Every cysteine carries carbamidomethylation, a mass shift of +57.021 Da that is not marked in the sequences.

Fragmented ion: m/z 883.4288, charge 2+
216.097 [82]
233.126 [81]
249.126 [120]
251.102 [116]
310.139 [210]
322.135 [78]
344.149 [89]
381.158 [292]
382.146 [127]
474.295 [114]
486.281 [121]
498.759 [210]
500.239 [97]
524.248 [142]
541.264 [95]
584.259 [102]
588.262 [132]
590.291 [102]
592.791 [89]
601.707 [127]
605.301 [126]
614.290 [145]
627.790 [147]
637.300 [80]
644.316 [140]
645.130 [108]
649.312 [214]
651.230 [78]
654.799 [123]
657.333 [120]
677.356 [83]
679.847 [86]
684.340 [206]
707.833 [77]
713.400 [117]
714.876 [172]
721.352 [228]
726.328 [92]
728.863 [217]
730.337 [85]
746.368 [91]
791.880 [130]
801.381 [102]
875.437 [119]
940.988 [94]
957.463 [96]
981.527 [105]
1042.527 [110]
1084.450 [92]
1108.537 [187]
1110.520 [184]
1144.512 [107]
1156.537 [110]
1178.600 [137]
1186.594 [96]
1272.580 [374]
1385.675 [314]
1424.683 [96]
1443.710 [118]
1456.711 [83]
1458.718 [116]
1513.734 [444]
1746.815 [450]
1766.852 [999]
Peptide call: KPYSGFGGEVSYIAGSF
Estimated confidence: possible, 50%
Matched peaks:
216.097 [82] (internal AGS)
233.126 [81] (?)
249.126 [120] (?)
251.102 [116] (?)
310.139 [210] (y(3))
322.135 [78] (?)
344.149 [89] (?)
381.158 [292] (?)
382.146 [127] (?)
474.295 [114] (?)
486.281 [121] (?)
498.759 [210] (?)
500.239 [97] (?)
524.248 [142] (?)
541.264 [95] (?)
584.259 [102] (?)
588.262 [132] (?)
590.291 [102] (?)
592.791 [89] (?)
601.707 [127] (?)
605.301 [126] (?)
614.290 [145] (?)
627.790 [147] (b(12)-H2O 2+)
637.300 [80] (?)
644.316 [140] (?)
645.130 [108] (?)
649.312 [214] (?)
651.230 [78] (?)
654.799 [123] (?)
657.333 [120] (y(6))
677.356 [83] (?)
679.847 [86] (?)
684.340 [206] (b(13)-H2O 2+)
707.833 [77] (?)
713.400 [117] (?)
714.876 [172] (?)
721.352 [228] (?)
726.328 [92] (?)
728.863 [217] (b(14) 2+)
730.337 [85] (?)
746.368 [91] (?)
791.880 [130] (b(16)-H2O 2+)
801.381 [102] (?)
875.437 [119] (?)
940.988 [94] (?)
957.463 [96] (?)
981.527 [105] (?)
1042.527 [110] (?)
1084.450 [92] (?)
1108.537 [187] (?)
1110.520 [184] (?)
1144.512 [107] (?)
1156.537 [110] (?)
1178.600 [137] (?)
1186.594 [96] (?)
1272.580 [374] (b(12))
1385.675 [314] (b(13))
1424.683 [96] (?)
1443.710 [118] (?)
1456.711 [83] (b(14))
1458.718 [116] (?)
1513.734 [444] (b(15))
1746.815 [450] (?)
1766.852 [999] (?)

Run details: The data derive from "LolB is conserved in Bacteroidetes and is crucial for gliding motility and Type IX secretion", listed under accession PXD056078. Sample: Flavobacterium johnsoniae. Digestion: trypsin. Spectra were acquired on timsTOF Pro.